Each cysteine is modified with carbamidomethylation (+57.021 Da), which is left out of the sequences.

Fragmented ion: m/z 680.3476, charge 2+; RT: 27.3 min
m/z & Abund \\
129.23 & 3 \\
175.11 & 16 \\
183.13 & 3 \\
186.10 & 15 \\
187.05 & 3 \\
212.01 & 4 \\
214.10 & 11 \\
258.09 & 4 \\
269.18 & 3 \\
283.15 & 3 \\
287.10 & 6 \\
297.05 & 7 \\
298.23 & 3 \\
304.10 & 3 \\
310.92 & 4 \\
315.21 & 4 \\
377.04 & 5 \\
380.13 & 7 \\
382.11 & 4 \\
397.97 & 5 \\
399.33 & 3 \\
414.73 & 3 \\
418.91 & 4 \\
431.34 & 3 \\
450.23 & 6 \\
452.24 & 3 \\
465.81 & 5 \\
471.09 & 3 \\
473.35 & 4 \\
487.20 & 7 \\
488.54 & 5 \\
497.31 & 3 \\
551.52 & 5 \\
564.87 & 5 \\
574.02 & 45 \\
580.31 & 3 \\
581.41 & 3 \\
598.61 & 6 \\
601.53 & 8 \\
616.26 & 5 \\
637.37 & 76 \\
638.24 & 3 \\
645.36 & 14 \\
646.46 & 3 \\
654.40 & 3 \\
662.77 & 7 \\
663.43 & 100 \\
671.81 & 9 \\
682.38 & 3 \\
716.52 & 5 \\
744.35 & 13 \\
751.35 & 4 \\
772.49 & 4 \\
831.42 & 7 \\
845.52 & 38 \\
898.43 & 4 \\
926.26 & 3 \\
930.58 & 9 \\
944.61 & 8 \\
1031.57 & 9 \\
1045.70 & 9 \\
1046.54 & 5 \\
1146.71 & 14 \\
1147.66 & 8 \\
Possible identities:
* NVTDVDDKINAR (confidence 99%)
Calculated mass: 1358.6790 Da
Error: +1.2 ppm
Intensity explained: 27%
Bonds covered: 8 of 11
Source protein: Cysteine--tRNA ligase (cysS, A0AAX3WHI1)
Position in protein: 71-82
Fragment ions: y1 175.11, y4 473.35, y5 601.53, y6 716.52, y7 831.42, y8 930.58, y9 1045.70, y10 1146.71, y10(2+) 574.02, b2 214.10, b3 315.21, a2 186.10, a3 287.10, y9 13C 1046.54, y10 13C 1147.66

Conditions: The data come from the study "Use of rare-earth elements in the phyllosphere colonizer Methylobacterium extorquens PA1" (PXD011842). The sample is from Methylorubrum extorquens PA1. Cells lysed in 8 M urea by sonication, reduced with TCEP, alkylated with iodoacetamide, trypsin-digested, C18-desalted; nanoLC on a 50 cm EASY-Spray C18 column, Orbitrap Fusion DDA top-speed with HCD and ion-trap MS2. The sample: strain: PA1; material: bacterial cells. enzyme=trypsin. Fragmentation by HCD; spectra measured on Orbitrap Fusion. Expect fragment mass errors of up to 0.5 m/z.